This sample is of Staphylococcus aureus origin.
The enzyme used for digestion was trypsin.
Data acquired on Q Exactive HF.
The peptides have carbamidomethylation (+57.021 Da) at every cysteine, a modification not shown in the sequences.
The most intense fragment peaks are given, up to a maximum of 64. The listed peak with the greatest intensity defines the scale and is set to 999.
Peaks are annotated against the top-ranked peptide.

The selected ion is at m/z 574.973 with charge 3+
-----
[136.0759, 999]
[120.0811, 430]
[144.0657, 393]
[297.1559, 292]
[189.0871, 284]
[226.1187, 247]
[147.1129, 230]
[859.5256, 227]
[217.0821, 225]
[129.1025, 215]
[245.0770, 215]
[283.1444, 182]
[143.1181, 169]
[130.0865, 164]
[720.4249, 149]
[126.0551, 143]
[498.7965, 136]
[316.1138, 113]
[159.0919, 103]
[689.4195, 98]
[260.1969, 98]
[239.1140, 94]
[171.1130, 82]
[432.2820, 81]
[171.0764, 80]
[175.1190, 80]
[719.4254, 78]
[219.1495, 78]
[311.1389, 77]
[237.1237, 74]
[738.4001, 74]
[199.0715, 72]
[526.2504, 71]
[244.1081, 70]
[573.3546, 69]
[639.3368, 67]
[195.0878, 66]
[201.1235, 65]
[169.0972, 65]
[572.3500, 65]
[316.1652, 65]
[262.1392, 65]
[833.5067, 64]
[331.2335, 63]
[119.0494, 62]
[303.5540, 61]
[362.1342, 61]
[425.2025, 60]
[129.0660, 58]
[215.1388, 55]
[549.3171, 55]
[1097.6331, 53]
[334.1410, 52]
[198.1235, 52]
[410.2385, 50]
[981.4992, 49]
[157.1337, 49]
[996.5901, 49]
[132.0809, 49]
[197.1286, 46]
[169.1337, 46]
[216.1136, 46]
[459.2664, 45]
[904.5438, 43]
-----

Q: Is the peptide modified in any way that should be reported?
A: The answer is no.

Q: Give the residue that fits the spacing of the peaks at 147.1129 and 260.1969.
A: Observed difference: 113.0840. Matching residue: leucine or isoleucine (L/I). Residue mass: 113.0841.

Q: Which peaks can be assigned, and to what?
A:
| m/z | ion |
|---|---|
| 147.1129 | y1 |
| 260.1969 | y2 |
| 331.2335 | y3 |
| 432.2820 | y4 |
| 689.4195 | y7 |
| 859.5256 | y9 |
| 996.5901 | y10 |
| 498.7965 | y10 2+ |
| 1097.6331 | y11 |
| 549.3171 | y11 2+ |
| 217.0821 | b2 |
| 129.1025 | y1-H2O |
| 130.0865 | y1-NH3 |
| 199.0715 | b2-H2O |
| 362.1342 | b3-H2O |
| 189.0871 | a2 |
| 143.1181 | internal GL-CO |
| 171.1130 | internal GL |
| 195.0878 | internal HG |
| 197.1286 | internal IT-H2O |
| 201.1235 | internal VT |
| 215.1388 | internal IT |
| 239.1140 | internal TH |
| 283.1444 | internal YF-CO |
| 311.1389 | internal YF |
| 120.0811 | Imm-F |
| 136.0759 | Imm-Y |

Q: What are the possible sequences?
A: DTYFVTHGLGSITALK
Match confidence: 99%

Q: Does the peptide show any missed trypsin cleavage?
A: It has none.

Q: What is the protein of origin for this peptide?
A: Hydrolase (ydeN, A0A0D1GYH8), residues 63 to 78; number of other genes with the same peptide: 3.

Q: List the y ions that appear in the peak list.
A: y1, y2, y3, y4, y7, y9, y10 and y11.